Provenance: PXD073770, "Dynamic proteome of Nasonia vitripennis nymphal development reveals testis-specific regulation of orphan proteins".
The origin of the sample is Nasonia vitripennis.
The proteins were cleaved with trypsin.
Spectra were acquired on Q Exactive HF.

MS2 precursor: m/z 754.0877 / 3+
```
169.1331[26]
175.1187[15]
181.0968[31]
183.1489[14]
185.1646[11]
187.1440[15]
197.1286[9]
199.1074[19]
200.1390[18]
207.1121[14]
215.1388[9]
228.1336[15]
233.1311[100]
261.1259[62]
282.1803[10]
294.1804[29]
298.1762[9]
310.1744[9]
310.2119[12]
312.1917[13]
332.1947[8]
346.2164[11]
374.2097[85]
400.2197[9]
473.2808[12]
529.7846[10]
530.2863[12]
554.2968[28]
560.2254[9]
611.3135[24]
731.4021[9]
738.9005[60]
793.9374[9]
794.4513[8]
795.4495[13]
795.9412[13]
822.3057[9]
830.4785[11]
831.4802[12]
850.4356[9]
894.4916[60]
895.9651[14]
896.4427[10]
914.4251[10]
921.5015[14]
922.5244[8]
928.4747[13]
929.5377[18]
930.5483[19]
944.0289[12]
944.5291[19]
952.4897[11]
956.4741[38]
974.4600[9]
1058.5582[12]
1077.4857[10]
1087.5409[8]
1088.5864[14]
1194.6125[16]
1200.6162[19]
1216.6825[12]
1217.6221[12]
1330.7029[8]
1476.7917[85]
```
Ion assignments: 187.1440 [y(3)++ +ILK], 1216.6825 [y(10)], 1476.7917 [y(12) +PY], 738.9005 [y(12)++], 795.4495 [y(13)++ +I], 894.4916 [y(15)++ +PT], 944.0289 [y(16)++ +V], 261.1259 [b(2) +M(+15.99)I], 374.2097 [b(3) +I], 473.2808 [b(4) +V], 197.1286 [b(2)-CH4SO], 310.2119 [b(3)-CH4SO], 233.1311 [a(2)], 346.2164 [a(3)], 181.0968 [internal-PT-H2O], 199.1074 [internal-PT], 215.1388 [internal-TI], 294.1804 [internal-PTI-H2O], 298.1762 [internal-VPT], 312.1917 [internal-PTI], 944.5291 [y(16)++ isotope]
Proposed peptide: M(+15.99)IIVPTIPYQESELKEILK, probability 0.90
Modifications: oxidation on M1; Calculated monoisotopic mass: 2259.2436 Da; Precursor error: -1.0 ppm; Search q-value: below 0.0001; Taxon: Nasonia vitripennis; Precursor neutral mass: 2259.241 Da; Stretches of unproven order: M1-I2, P5-T6, P8-Y9, Q10-E16, I17-K19